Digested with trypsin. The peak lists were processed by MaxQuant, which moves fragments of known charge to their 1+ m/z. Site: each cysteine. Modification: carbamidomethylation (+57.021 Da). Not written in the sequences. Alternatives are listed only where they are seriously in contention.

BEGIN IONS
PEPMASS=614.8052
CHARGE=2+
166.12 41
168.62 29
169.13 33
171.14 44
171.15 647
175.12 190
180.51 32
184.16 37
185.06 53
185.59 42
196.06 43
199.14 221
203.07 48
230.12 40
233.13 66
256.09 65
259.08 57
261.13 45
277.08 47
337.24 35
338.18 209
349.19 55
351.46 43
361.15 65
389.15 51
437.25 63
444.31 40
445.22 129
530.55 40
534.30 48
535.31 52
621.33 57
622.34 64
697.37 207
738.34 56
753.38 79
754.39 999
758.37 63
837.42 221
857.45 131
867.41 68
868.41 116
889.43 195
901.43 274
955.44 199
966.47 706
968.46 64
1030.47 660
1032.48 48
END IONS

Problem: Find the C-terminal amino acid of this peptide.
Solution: Arginine, R.

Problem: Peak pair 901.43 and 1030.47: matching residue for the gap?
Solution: Peak-to-peak difference 129.04; matches glutamate (E), residue mass 129.04.

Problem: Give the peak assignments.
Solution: 171.15 -> a2 | 175.12 -> y1 | 199.14 -> b2 | 233.13 -> internal PY-CO | 259.08 -> internal EM[Oxidation]-H2O | 261.13 -> internal PY | 277.08 -> internal EM[Oxidation] | 338.18 -> y2 | 349.19 -> y5^2 | 437.25 -> y3 | 697.37 -> y5 | 754.39 -> y6 | 837.42 -> y7-CH4SO | 901.43 -> y7 | 966.47 -> y8-CH4SO | 1030.47 -> y8

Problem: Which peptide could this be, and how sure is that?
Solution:
  VVEM[Oxidation]GPYVYR: 0.99

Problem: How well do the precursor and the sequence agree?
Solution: The computed m/z is 614.8052; the error is therefore 0.0 ppm.